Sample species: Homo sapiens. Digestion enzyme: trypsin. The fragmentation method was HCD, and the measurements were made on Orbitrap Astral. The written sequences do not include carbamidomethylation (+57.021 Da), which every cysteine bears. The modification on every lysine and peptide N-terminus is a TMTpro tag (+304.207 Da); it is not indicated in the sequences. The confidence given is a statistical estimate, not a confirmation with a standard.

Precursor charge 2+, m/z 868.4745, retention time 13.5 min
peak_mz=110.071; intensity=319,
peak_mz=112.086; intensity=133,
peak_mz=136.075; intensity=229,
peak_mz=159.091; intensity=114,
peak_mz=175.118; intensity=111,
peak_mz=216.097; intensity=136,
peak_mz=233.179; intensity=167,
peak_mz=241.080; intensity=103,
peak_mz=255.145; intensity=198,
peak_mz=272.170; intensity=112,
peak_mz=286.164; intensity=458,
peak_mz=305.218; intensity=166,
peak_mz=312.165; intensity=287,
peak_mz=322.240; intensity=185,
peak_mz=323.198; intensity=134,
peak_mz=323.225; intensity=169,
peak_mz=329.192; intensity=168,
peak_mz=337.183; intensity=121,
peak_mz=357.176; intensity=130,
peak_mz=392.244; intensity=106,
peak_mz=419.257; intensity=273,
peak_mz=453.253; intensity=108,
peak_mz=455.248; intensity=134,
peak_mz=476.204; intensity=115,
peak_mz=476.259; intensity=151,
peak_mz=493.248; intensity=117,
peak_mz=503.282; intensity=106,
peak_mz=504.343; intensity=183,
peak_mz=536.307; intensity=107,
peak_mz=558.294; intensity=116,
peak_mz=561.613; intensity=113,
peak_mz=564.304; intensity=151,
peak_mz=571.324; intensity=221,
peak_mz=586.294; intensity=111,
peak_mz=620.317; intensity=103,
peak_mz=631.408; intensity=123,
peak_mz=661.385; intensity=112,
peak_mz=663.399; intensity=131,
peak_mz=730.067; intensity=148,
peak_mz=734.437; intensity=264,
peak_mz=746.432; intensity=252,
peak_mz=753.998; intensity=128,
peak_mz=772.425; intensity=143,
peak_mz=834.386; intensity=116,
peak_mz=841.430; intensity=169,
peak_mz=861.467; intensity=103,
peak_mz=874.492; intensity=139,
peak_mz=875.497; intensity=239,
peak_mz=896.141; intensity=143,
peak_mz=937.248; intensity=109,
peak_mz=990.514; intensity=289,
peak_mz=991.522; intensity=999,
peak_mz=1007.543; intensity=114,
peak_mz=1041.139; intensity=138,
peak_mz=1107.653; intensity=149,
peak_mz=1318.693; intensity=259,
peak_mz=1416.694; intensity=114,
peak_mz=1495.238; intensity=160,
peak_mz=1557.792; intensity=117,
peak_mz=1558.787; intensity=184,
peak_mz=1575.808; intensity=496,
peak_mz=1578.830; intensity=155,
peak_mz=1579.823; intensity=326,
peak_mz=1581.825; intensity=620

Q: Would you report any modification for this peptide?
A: Nope.

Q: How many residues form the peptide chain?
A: Residue count: 12.

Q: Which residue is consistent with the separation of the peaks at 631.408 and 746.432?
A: The interval measures 115.024 and matches aspartate (D), residue mass 115.027.

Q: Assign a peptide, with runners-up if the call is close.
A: NIVDQIWSFGPR
Certainty: 0.99
Also possible: none in contention

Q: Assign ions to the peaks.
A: 112.086 [Imm-R-NH3]; 159.091 [Imm-W]; 175.118 [y1+]; 255.145 [y2-NH3+]; 272.170 [y2+]; 312.165 [y3-NH3+]; 329.192 [y3+]; 419.257 [b1+]; 476.259 [y4+]; 504.343 [a2+]; 631.408 [b3+]; 746.432 [b4+]; 874.492 [b5+]; 990.514 [y8+]

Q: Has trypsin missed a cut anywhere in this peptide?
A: No missed sites.

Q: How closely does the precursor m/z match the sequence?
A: The m/z calculates to 868.4762, so the error is -1.9 ppm.

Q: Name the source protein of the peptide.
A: Elongation factor-like GTPase 1 (EFL1, Q7Z2Z2), residues 818 to 829.